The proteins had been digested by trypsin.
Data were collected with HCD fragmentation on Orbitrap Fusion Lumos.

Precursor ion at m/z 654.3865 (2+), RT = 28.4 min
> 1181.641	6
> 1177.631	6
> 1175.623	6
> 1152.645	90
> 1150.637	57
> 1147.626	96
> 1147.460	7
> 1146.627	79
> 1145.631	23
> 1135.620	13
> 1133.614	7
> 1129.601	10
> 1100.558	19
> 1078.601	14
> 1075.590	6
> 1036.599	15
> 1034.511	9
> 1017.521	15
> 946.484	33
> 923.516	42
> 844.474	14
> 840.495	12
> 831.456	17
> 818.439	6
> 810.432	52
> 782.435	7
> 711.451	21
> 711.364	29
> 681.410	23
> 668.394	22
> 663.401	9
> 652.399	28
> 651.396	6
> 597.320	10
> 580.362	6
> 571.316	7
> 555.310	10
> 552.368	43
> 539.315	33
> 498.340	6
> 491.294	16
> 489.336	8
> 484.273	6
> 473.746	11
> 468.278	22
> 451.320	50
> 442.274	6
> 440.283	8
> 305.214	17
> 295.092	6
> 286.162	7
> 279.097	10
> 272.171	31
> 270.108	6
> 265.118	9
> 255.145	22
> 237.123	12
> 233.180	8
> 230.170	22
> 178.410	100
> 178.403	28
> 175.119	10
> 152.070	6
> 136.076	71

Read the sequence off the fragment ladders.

Since the precursor at m/z 654.3865 has charge 2+, its neutral mass is 1306.758 Da.

Stepping through the y ions from the C-terminus, beginning from water plus a proton (19.018):
y1 175.119: +156.101 = R
y2 272.171: +97.052 = P
y4 498.340: +226.169 = tentatively L/I + L/I
y6 711.451: +213.111 = possibly G + R, or N + V (order not shown)
y7 840.495: +129.044 = E
From: last y ion; to: whole peptide (MH+); difference: 467.27 = Y with the terminal +304.21

The b series goes from the N-terminus, and its starting value is a proton (1.007):
b1 468.278: +467.271 = Y with the terminal +304.21
b2 597.320: +129.042 = E
b3 711.364: +114.044 = N
b4 810.432: +99.068 = V
b5 923.516: +113.084 = L/I
b6 1036.599: +113.083 = L/I
Interval from the last b ion to the full peptide (MH+ less H2O): 253.16 = possibly P + R (order not shown)

[+304.2071]-YENVIIPR, calculated mass 1306.757 Da, is the peptide that was matched. Caveat: nothing in these steps tells L from I.

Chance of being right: 99%
Annotated peaks: y1+ = 175.119, y2+ = 272.171, y4+ = 498.340, y6+ = 711.451, y7+ = 840.495, b1+ = 468.278, b2+ = 597.320, b3+ = 711.364, b4+ = 810.432, b5+ = 923.516, b6+ = 1036.599, y2-NH3+ = 255.145, a1+ = 440.283, a4+ = 782.435, imm Y = 136.076, tag ion = 305.214